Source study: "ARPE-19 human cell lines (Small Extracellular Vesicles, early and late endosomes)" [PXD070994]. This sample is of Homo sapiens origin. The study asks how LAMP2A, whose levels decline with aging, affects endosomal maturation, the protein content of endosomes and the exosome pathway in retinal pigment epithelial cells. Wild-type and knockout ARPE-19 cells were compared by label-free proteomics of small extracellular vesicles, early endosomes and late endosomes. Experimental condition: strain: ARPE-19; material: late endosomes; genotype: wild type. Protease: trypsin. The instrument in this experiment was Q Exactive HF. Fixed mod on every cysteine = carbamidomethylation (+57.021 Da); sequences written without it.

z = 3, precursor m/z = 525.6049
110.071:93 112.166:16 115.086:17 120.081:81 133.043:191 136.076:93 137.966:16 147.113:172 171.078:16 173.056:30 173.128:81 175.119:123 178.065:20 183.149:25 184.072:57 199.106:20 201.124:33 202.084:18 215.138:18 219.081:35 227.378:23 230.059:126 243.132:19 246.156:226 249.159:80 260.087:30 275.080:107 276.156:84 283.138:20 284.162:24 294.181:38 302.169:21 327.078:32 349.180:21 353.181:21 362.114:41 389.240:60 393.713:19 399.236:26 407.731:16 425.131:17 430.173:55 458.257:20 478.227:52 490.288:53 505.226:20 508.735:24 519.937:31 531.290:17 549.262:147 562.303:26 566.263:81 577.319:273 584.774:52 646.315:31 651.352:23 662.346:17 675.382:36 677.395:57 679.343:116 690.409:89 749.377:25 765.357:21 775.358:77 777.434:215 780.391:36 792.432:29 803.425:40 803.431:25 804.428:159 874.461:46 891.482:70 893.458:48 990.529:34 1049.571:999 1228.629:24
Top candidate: KM(ox)APSETHGAAAIFK - confident
Modifications: oxidation on M2 | Monoisotopic mass: 1573.7923 Da | Precursor error: +0.4 ppm | Explained intensity: 14% | Backbone bonds with an ion: 8 of 14 | Species: Homo sapiens | Observed mass: 1573.793 Da
Fragment annotation:
147.113 y1
294.181 y2
677.395 y7
407.731 y8^2
458.257 y9^2
1228.629 y12
549.262 b11^2
584.774 b12^2
505.226 b10-NH3^2
519.937 precursor-NH3^3
110.071 immonium H
120.081 immonium F